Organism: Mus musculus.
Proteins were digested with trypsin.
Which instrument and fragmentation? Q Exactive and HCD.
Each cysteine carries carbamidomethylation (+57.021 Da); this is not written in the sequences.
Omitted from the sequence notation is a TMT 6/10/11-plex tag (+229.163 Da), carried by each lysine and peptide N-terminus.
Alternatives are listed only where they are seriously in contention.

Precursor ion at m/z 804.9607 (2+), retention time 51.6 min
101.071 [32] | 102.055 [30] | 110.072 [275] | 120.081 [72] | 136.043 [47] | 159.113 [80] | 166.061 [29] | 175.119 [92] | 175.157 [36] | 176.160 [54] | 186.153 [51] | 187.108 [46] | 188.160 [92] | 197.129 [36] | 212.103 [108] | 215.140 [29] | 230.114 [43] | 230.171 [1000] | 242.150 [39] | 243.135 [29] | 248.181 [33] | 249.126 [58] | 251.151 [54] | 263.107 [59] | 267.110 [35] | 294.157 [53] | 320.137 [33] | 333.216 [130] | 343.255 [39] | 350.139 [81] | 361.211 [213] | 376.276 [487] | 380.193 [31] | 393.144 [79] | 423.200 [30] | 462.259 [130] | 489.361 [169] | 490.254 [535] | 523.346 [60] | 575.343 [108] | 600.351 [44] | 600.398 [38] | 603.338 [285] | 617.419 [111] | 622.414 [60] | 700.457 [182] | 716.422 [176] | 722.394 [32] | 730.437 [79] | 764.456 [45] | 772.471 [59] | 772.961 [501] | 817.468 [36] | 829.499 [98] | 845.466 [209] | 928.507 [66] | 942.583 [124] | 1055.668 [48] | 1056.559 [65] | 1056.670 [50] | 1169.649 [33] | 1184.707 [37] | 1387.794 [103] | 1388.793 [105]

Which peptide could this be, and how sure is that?
MEILEM[+15.9949]QLK (prob. 0.99)

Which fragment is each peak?
101.071,imm. Q
102.055,imm. E
230.171,intact tag
333.216,a1
361.211,b1
376.276,y1
462.259,a2
489.361,y2
490.254,b2
575.343,a3
600.398,y3-NH3
603.338,b3
617.419,y3
700.457,y4-CH4SO
716.422,b4
764.456,y4
772.961,precursor-CH4SO^2
817.468,a5
829.499,y5-CH4SO
845.466,b5
928.507,b6-CH4SO
942.583,y6-CH4SO
1055.668,y7-CH4SO
1056.559,b7-CH4SO
1056.670,y7-CH4SO+i
1169.649,b8-CH4SO
1184.707,y8-CH4SO